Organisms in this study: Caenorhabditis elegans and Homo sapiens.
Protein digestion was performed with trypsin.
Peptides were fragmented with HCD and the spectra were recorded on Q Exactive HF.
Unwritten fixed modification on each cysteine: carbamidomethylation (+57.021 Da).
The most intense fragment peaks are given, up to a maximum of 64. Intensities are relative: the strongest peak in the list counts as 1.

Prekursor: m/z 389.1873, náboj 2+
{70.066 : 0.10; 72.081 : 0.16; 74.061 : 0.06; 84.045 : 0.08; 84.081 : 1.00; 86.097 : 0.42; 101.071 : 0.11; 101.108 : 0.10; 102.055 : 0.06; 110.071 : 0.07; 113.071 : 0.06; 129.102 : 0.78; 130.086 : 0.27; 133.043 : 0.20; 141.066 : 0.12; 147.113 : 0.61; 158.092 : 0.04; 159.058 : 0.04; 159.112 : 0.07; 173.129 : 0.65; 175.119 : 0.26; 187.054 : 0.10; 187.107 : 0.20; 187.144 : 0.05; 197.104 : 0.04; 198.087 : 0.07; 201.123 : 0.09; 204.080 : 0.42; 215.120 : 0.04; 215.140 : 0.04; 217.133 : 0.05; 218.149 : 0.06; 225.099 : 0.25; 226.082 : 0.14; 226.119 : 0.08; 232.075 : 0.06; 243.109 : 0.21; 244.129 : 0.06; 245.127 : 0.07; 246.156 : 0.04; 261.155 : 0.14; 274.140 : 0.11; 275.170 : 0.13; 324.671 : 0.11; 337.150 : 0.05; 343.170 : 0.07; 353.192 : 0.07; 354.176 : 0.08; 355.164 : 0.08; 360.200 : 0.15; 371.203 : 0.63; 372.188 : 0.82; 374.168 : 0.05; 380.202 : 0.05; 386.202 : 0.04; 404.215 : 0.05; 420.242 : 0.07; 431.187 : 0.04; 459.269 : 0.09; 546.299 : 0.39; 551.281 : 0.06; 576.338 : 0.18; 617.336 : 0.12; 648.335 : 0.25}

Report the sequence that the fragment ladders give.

The neutral mass is 776.360 Da for the 2+ precursor at m/z 389.1873.

Reading the y ions from the C-terminus, with water plus a proton (19.018) as the start:
y1 175.119: +156.101 = R
y2 246.156: +71.037 = A
y3 360.200: +114.044 = N
y4 459.269: +99.069 = V
y5 546.299: +87.030 = S
y6 617.336: +71.037 = A
Beyond the last y ion, up to the whole peptide (MH+): 160.03 = C(+57.02)

CASVNAR, calculated mass 776.360 Da, is the peptide that was matched.

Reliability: 99%
Peak identities:
- 175.119: y(1)
- 246.156: y(2)
- 360.200: y(3)
- 459.269: y(4)
- 546.299: y(5)
- 617.336: y(6)
- 232.075: b(2)
- 158.092: y(1)-17
- 343.170: y(3)-17
- 133.043: a(1)
- 204.080: a(2)
- 72.081: imm(V)